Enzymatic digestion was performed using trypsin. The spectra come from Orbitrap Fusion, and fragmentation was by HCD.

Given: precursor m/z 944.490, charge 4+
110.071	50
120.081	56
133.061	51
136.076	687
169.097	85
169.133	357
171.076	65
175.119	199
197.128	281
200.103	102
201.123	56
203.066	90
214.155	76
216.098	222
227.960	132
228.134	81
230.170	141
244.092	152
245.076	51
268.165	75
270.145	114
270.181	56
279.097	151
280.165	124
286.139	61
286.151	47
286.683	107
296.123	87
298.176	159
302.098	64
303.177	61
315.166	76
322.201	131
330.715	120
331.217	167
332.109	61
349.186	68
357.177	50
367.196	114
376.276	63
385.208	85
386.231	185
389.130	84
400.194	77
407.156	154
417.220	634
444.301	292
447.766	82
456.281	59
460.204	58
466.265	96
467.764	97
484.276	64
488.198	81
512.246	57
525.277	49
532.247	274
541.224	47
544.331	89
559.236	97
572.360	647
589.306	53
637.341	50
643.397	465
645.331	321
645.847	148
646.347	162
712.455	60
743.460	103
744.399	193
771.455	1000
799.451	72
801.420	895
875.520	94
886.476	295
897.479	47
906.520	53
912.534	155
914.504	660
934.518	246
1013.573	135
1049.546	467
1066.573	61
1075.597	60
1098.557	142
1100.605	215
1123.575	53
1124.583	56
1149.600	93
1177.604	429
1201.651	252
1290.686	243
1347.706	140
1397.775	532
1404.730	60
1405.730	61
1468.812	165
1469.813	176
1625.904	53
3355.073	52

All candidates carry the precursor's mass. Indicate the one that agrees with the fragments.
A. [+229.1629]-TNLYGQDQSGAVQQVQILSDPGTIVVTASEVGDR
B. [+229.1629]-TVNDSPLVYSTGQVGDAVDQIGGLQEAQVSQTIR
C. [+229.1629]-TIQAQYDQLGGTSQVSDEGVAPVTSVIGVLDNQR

Answer C: [+229.1629]-TIQAQYDQLGGTSQVSDEGVAPVTSVIGVLDNQR. Count the b and y ions that match: 2 for A, 3 for B and 24 for C.

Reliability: very high
Assigned peaks: 136.076 = immonium Y | 169.097 = internal AP | 169.133 = internal PV-CO | 175.119 = y(1) | 197.128 = internal PV | 200.103 = internal QA | 201.123 = internal VT | 203.066 = internal SD | 216.098 = internal SQ | 228.134 = internal QV | 230.170 = intact tag | 244.092 = internal DQ | 245.076 = internal DE | 268.165 = internal VAP | 270.181 = internal VIG | 279.097 = internal YD | 280.165 = internal PVT-H2O | 286.139 = internal EGV | 286.151 = y(2)-NH3 | 298.176 = internal PVT | 302.098 = internal DEG | 303.177 = y(2) | 315.166 = internal SQV | 331.217 = b(1) | 332.109 = internal SDE | 357.177 = internal DQL | 385.208 = internal PVTS | 389.130 = internal SDEG | 400.194 = y(3)-NH3 | 407.156 = internal QYD | 417.220 = y(3) | 444.301 = b(2) | 484.276 = internal PVTSV | 532.247 = y(4) | 572.360 = b(3) | 643.397 = b(4) | 645.331 = y(5) | 743.460 = a(5) | 744.399 = y(6) | 771.455 = b(5) | 801.420 = y(7) | 897.479 = y(8)-NH3 | 906.520 = a(6) | 914.504 = y(8) | 934.518 = b(6) | 1013.573 = y(9) | 1049.546 = b(7) | 1100.605 = y(10) | 1177.604 = b(8) | 1201.651 = y(11) | 1290.686 = b(9) | 1347.706 = b(10) | 1397.775 = y(13) | 1404.730 = b(11) | 1405.730 = b(11) M+1 | 1468.812 = y(14) | 1469.813 = y(14) M+1